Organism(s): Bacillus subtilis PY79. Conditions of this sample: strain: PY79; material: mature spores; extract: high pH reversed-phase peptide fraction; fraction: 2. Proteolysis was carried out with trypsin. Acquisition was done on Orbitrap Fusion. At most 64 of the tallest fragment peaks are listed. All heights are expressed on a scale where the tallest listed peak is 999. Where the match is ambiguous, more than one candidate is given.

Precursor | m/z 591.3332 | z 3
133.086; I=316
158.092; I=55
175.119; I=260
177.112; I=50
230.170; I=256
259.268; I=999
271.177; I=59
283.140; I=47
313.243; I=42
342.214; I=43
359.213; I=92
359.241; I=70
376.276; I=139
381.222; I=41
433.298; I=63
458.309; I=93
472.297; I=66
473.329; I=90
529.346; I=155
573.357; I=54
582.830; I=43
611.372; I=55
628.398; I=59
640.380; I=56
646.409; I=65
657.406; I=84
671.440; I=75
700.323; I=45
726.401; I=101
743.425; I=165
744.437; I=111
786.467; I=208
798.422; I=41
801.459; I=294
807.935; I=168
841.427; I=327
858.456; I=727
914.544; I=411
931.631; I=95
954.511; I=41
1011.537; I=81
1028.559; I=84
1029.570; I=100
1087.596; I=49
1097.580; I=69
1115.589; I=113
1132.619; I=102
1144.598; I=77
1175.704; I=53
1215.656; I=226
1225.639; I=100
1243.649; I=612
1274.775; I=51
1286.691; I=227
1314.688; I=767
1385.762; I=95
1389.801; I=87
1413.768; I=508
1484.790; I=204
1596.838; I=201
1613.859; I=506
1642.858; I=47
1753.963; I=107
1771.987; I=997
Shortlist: {"[+229.1629]-ELRDDLGSQAVALR": "firm"}
Chemical formula: C72[13C]4H131N22[15N]O25; Precursor mass error: -0.7 ppm; Intensity explained: 68%; Bond coverage: 13 of 13; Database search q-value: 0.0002; Source protein: Uncharacterized protein YtxH (ytxH, P40780); Residues: 36-49
Identified fragments:
133.086; I=316 = ?
158.092; I=55 = y(1)-NH3+
175.119; I=260 = y(1)+
177.112; I=50 = ?
230.170; I=256 = whole tag
259.268; I=999 = ?
271.177; I=59 = y(2)-NH3+
283.140; I=47 = ?
313.243; I=42 = ?
342.214; I=43 = y(3)-NH3+
359.213; I=92 = b(1)+
359.241; I=70 = y(3)+
376.276; I=139 = ?
381.222; I=41 = ?
433.298; I=63 = ?
458.309; I=93 = y(4)+
472.297; I=66 = b(2)+
473.329; I=90 = ?
529.346; I=155 = y(5)+
573.357; I=54 = ?
582.830; I=43 = ?
611.372; I=55 = b(3)-NH3+
628.398; I=59 = b(3)+
640.380; I=56 = y(6)-NH3+
646.409; I=65 = ?
657.406; I=84 = y(6)+
671.440; I=75 = ?
700.323; I=45 = ?
726.401; I=101 = b(4)-NH3+
743.425; I=165 = b(4)+
744.437; I=111 = y(7)+
786.467; I=208 = ?
798.422; I=41 = ?
801.459; I=294 = y(8)+
807.935; I=168 = ?
841.427; I=327 = b(5)-NH3+
858.456; I=727 = b(5)+
914.544; I=411 = y(9)+
931.631; I=95 = ?
954.511; I=41 = b(6)-NH3+
1011.537; I=81 = b(7)-NH3+
1028.559; I=84 = b(7)+
1029.570; I=100 = y(10)+
1087.596; I=49 = a(8)+
1097.580; I=69 = b(8)-H2O+
1115.589; I=113 = b(8)+
1132.619; I=102 = ?
1144.598; I=77 = y(11)+
1175.704; I=53 = ?
1215.656; I=226 = a(9)+
1225.639; I=100 = b(9)-H2O+
1243.649; I=612 = b(9)+
1274.775; I=51 = ?
1286.691; I=227 = a(10)+
1314.688; I=767 = b(10)+
1385.762; I=95 = a(11)+
1389.801; I=87 = ?
1413.768; I=508 = b(11)+
1484.790; I=204 = b(12)+
1596.838; I=201 = ?
1613.859; I=506 = ?
1642.858; I=47 = ?
1753.963; I=107 = ?
1771.987; I=997 = precursor+